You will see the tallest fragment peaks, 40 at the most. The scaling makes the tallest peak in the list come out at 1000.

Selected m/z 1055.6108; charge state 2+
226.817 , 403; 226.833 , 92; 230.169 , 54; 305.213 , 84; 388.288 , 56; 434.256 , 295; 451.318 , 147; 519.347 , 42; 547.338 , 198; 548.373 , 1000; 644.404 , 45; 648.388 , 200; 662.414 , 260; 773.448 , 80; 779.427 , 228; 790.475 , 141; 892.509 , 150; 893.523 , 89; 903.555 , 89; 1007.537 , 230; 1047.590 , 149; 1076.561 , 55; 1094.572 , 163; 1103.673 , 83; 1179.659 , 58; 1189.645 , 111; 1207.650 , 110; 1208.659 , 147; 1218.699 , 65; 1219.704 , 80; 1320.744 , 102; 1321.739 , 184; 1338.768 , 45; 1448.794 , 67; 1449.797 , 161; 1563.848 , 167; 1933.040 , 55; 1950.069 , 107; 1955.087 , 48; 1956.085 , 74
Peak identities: {"451.318": "y1 +K(tmtpro)", "548.373": "y2 +P", "662.414": "y3 +N", "790.475": "y4 +Q", "903.555": "y5 +L", "1103.673": "y7 +SL", "1218.699": "y8 +D", "434.256": "b1 +(tmtpro)-E", "547.338": "b2 +I", "648.388": "b3 +T", "779.427": "b4 +M", "892.509": "b5 +L", "1007.537": "b6 +D", "1094.572": "b7 +S", "1207.650": "b8 +L", "1320.744": "b9 +L", "1448.794": "b10 +Q", "644.404": "y3-H2O", "773.448": "y4-NH3", "1076.561": "b7-H2O", "1189.645": "b8-H2O", "519.347": "a2", "1179.659": "a8", "305.213": "intact tag", "1208.659": "b8 isotope", "1219.704": "y8 isotope"}
Likeliest peptide: (tmtpro)-EITMLDSLLQNPK(tmtpro)
How sure: almost certain, 99%
Molecular formula: C81[13C]14H162N18[15N]4O28S; Monoisotopic mass: 2109.2001 Da; Intensity explained: 71%; Neutral mass: 2109.207 Da; Order taken from the database: none

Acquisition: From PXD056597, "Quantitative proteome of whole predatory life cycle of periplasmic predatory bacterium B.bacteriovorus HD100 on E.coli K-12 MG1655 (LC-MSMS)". The origin of the sample is Bdellovibrio bacteriovorus HD100. The sample: strain: HD100 and K-12 MG1655; material: cell pellet; genotype: wild type; medium: Ca/HEPES buffer. Digest: trypsin. Analysis was carried out on Orbitrap Fusion Lumos.